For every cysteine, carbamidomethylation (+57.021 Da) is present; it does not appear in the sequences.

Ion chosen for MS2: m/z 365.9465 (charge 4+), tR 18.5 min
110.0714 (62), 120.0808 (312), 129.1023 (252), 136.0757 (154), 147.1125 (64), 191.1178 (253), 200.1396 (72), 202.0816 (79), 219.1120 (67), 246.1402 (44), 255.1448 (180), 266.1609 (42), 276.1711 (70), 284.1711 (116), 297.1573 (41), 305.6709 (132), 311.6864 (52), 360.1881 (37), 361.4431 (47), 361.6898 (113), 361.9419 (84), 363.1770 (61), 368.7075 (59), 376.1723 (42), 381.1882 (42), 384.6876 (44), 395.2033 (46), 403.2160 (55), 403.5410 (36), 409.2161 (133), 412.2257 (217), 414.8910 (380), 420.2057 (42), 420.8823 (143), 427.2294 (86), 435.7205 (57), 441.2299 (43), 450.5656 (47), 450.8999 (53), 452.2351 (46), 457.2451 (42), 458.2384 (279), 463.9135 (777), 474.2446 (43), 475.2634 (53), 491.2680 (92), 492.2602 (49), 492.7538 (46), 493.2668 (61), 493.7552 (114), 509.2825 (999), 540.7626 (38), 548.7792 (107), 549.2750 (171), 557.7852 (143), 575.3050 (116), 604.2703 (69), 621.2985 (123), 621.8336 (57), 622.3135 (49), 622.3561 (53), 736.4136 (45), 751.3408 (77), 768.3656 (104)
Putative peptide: AFKQYSNLPQHK
Confidence in the match: very strong
Precursor mass error: -0.2 ppm | Share of listed intensity explained: 77% | Neutral mass: 1459.757 Da | Residues the ladder does not order: Y5-S6
Marked peaks:
110.07 imm(H)
120.08 imm(F)
129.10 y1-H2O
136.08 imm(Y)
147.11 y1
191.12 a2
202.08 int. SN
219.11 b2
246.14 y6+++
255.14 y4++
266.16 y2-H2O
276.17 int. FK
284.17 y2
311.69 y5++
361.44 precursor-H2O++++
361.69 precursor-NH3++++
361.94 precursor-NH3++++ isotope
363.18 int. PQH
368.71 y6++
395.20 y3-NH3
403.22 y7-H2O++
412.23 y3
414.89 y10+++
420.21 b7++
458.24 b4-NH3
463.91 y11+++
475.26 b4
491.27 y4-H2O
492.26 y4-NH3
493.76 y8++
509.28 y4
548.78 y9-H2O++
549.28 y9-NH3++
557.79 y9++
621.30 b5-NH3
621.83 y10++
736.41 y6

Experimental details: MS/MS fragmentation: HCD. Source: synthetic peptides.